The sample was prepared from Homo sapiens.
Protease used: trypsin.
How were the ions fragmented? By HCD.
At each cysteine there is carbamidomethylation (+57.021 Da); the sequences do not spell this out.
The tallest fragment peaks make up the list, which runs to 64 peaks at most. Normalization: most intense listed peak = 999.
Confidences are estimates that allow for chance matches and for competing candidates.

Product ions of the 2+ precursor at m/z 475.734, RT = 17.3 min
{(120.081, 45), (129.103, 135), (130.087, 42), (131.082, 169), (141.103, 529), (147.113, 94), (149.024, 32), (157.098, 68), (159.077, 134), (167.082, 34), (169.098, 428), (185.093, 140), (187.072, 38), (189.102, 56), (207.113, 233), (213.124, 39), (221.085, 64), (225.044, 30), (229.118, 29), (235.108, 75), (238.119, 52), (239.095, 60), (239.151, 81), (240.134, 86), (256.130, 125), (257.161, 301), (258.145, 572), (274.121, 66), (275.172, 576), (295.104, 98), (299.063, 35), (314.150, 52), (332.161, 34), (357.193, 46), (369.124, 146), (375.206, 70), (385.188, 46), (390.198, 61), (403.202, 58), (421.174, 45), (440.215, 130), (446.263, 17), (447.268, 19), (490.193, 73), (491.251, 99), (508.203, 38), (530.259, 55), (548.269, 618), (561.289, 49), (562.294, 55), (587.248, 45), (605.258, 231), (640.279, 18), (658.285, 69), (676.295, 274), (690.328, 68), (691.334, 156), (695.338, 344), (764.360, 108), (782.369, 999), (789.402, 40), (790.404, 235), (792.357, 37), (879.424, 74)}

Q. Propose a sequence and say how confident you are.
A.
1) APSFGTDQK (firm, 99%)

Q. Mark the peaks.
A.
- y1, 147.113
- y2, 275.172
- y3, 390.198
- y4, 491.251
- y5, 548.269
- y6, 695.338
- y7, 782.369
- y8, 879.424
- y8^2+, 440.215
- b2, 169.098
- b3, 256.130
- b4, 403.202
- b7, 676.295
- y1-18, 129.103
- y1-17, 130.087
- y2-18, 257.161
- y2-17, 258.145
- y5-18, 530.259
- y7-18, 764.360
- b3-18, 238.119
- b4-18, 385.188
- b7-18, 658.285
- a2, 141.103
- a4, 375.206
- int(GT-28), 131.082
- int(PS-28), 157.098
- int(GT), 159.077
- int(PS-18), 167.082
- int(PS), 185.093
- int(SF-28), 207.113
- int(SF), 235.108
- int(PSF-18), 314.150
- int(PSF), 332.161
- int(FGTD), 421.174
- int(PSFGTD), 605.258
- imm(F), 120.081